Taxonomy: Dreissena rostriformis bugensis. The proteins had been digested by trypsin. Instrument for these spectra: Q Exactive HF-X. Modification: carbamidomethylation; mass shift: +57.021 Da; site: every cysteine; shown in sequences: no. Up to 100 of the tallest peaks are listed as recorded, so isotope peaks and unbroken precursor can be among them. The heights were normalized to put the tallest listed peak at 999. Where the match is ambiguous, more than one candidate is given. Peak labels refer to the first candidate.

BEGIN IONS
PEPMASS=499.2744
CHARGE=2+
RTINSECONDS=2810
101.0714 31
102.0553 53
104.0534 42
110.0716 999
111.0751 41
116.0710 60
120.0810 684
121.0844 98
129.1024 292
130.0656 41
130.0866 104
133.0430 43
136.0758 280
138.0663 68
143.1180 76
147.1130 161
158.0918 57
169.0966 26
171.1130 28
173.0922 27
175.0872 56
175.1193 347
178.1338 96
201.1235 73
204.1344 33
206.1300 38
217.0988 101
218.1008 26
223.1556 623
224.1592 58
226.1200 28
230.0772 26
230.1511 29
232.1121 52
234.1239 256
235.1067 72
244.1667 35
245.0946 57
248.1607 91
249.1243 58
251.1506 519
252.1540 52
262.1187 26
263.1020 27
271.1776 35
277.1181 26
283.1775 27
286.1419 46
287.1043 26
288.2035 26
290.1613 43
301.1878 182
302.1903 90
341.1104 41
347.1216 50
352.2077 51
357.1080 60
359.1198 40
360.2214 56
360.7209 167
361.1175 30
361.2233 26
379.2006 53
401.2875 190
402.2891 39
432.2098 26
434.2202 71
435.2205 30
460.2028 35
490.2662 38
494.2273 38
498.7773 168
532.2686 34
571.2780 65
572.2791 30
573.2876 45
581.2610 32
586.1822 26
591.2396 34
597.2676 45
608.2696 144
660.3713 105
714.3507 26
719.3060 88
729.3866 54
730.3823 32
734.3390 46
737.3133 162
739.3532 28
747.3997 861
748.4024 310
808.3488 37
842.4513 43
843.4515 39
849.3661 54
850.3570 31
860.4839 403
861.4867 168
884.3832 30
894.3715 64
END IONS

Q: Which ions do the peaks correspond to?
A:
  175.1193 y1+ +R
  288.2035 y2+ +L
  401.2875 y3+ +L
  660.3713 y6+ +SGD
  747.3997 y7+ +S
  860.4839 y8+ +L
  251.1506 b2+ +HL
  597.2676 b6+
  158.0918 y1-NH3+
  271.1776 y2-NH3+
  729.3866 y7-H2O+
  223.1556 a2+
  490.2662 prec-H2O++
  201.1235 int LS
  286.1419 int GDL
  347.1216 int SSGD
  110.0716 immonium H
  111.0751 immonium H M+1
  224.1592 a2+ M+1
  252.1540 b2+ M+1
  402.2891 y3+ M+1
  748.4024 y7+ M+1
  861.4867 y8+ M+1

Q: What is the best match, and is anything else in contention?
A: HLSSGDLLR
Match probability: 98%
Looks chimeric with: NFENDMTK/2 at m/z 499.71, with y1+ 147.1130, y2+ 248.1607, b2+ 262.1187, y3+ 379.2006, y4+ 494.2273, y5+ 608.2696, y6+ 737.3133, y7+ 884.3832